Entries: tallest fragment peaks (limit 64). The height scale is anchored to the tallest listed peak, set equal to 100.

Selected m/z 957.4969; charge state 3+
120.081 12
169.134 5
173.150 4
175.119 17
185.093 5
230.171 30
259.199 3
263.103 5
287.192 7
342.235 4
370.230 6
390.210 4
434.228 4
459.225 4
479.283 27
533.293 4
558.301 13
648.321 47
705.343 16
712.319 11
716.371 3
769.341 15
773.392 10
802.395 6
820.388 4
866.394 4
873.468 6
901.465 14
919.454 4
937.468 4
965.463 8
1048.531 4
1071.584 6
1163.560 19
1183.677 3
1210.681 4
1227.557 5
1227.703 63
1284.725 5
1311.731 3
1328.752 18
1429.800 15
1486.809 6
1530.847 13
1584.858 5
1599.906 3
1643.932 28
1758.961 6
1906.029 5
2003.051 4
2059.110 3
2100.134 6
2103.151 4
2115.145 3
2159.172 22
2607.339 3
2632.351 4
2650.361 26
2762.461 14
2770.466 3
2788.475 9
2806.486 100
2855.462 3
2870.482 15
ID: [TMT6plex]-GM[Oxidation]YDGPVFDLTTTPK[TMT6plex]GGTPAGSAR, near certain, 99%
Calculated mass: 2869.4686 Da; Bond coverage: 17 of 23; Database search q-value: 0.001; Protein: Dihydropyrimidinase-related protein 3 (DPYSL3, Q14195); Residues: 497-520; Protein's organism: Homo sapiens; Observed mass: 2869.469 Da; Order not shown by the fragments: Y3-D4, P14-K15, G17-T18, P19-A20, G21-A23
Fragment assignments:
1227.703,y11
648.321,b4-CH4SO
230.171,whole tag
1643.932,y15
2159.172,y20
1163.560,b9-CH4SO
1328.752,y12
175.119,y1
705.343,b5-CH4SO
1429.800,y13
769.341,b5
2870.482,parent
901.465,b7-CH4SO
558.301,y6
1530.847,y14
120.081,F immonium
712.319,b4
773.392,y9
965.463,b7
287.192,b1
370.230,b2-CH4SO
802.395,b6-CH4SO
1071.584,y20-NH3 2+
1758.961,y16
1227.557,b9
1906.029,y17
263.103,int. FD
866.394,b6
1210.681,y11-NH3
937.468,a7
533.293,b3-CH4SO
1048.531,b8-CH4SO
459.225,int. PVFD
434.228,b2
390.210,y4
2607.339,b22-H2O
1311.731,y12-NH3
259.199,a1
716.371,y8

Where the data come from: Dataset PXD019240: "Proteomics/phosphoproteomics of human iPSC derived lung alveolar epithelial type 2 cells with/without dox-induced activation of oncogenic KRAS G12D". The sample is from Homo sapiens. Recorded for this sample: strain: iPSC line with NKX2-1 GFP and SFTPC tdTomato reporters; material: iPSC-derived alveolar epithelial type 2 cells; genotype: doxycycline-inducible KRAS G12D in AAVS1; extract: whole proteome; tmt mix: doxycycline vs vehicle. Cleavage enzyme: trypsin. Note that the instrument was Q Exactive HF-X. Processing: isotope clusters collapsed and converted to charge 1; other peaks left as measured.